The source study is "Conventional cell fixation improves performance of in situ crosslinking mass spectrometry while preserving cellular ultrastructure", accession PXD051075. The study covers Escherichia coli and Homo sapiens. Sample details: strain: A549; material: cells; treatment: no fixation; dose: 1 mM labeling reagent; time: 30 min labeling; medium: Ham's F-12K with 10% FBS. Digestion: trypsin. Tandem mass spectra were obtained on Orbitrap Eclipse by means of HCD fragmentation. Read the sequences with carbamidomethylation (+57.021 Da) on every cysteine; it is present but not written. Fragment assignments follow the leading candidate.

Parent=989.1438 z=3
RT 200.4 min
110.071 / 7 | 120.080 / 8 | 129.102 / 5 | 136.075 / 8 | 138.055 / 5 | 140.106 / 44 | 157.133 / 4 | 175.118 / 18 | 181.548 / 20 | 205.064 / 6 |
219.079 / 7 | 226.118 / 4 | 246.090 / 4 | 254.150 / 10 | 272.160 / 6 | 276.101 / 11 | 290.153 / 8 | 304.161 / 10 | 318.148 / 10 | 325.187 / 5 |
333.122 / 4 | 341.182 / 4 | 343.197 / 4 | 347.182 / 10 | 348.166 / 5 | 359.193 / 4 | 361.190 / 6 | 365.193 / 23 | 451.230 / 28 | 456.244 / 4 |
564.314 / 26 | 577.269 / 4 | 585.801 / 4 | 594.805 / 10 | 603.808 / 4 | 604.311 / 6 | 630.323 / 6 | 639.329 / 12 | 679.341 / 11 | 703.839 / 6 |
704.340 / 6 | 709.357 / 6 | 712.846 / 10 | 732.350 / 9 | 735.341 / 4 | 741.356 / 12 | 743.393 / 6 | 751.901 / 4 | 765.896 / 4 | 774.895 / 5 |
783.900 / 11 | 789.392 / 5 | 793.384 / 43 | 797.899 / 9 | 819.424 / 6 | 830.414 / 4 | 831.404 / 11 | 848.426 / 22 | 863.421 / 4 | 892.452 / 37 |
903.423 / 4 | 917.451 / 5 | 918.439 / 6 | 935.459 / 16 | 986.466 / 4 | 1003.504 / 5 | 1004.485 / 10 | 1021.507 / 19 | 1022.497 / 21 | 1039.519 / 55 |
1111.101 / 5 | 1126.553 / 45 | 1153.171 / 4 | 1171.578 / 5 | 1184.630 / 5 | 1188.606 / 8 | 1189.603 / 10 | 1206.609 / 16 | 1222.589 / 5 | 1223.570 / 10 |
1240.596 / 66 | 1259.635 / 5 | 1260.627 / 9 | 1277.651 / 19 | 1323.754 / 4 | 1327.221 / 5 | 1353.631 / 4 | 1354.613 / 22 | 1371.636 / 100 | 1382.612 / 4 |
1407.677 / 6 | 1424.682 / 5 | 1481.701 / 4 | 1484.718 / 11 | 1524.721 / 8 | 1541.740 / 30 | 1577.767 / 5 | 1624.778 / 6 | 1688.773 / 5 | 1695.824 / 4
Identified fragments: y(1) +R 175.118, y(2) +E 304.161, y(3) +F 451.230, y(3)^2+ 226.118, y(4) +I 564.314, y(5) +D 679.341, y(6) +N 793.384, y(7) +V 892.452, y(8) +F 1039.519, y(9) +S 1126.553, y(10) +N 1240.596, y(11) +M 1371.636, y(12) +I 1484.718, y(13) +G 1541.740, y(14) +M[Oxidation] 1688.773, b(3) +QVH 365.193, b(5) +PD 577.269, b(7) +TG 735.341, b(8) +I 848.426, b(9) +S 935.459, b(10) +S 1022.497, b(11) +K[Propionyl] 1206.609, b(11)^2+ 603.808, b(12) +A 1277.651, b(12)^2+ 639.329, b(13) +M[Oxidation] 1424.682, b(13)^2+ 712.846, b(14) +G 1481.701, b(14)^2+ 741.356, b(15)^2+ +I 797.899, b(16)^2+ +M 863.421, y(8)-18 1021.507, y(10)-18 1222.589, y(10)-17 1223.570, y(11)-18 1353.631, y(11)-17 1354.613, y(13)-17 1524.721, y(14)-64 1624.778, y(15)-64 1695.824, b(3)-18 347.182, b(3)-17 348.166, b(8)-18 830.414, b(8)-17 831.404, b(9)-18 917.451, b(9)-17 918.439, b(10)-18 1004.485, b(11)-18 1188.606, b(11)-18^2+ 594.805, b(12)-18 1259.635, b(12)-17 1260.627, b(12)-18^2+ 630.323, b(13)-18^2+ 703.839, b(14)-18^2+ 732.350, b(15)-17 1577.767, b(15)-17^2+ 789.392, int(M[Oxidation]G) 205.064, int(AM[Oxidation]) 219.079, int(MN) 246.090, int(SK[Propionyl]-18) 254.150, int(SK[Propionyl]) 272.160, int(AM[Oxidation]G) 276.101, int(M[Oxidation]GI) 318.148, int(SK[Propionyl]A-18) 325.187, int(MNS) 333.122, int(SSK[Propionyl]-18) 341.182, int(SK[Propionyl]A) 343.197, int(SSK[Propionyl]) 359.193, int(FVN) 361.190, imm(H) 110.071, imm(F) 120.080, b(13)-18^2+ isotope 704.340, b(11)-18 isotope 1189.603
Top candidate: QVHPDTGISSK[Propionyl]AM[Oxidation]GIMNSFVNDIFER [0.90]
Modifications: propionylation on K11 and oxidation on M13; Monoisotopic mass: 2964.4110 Da; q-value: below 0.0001; Residues whose order the peaks leave open: Q1-H3, P4-D5, T6-G7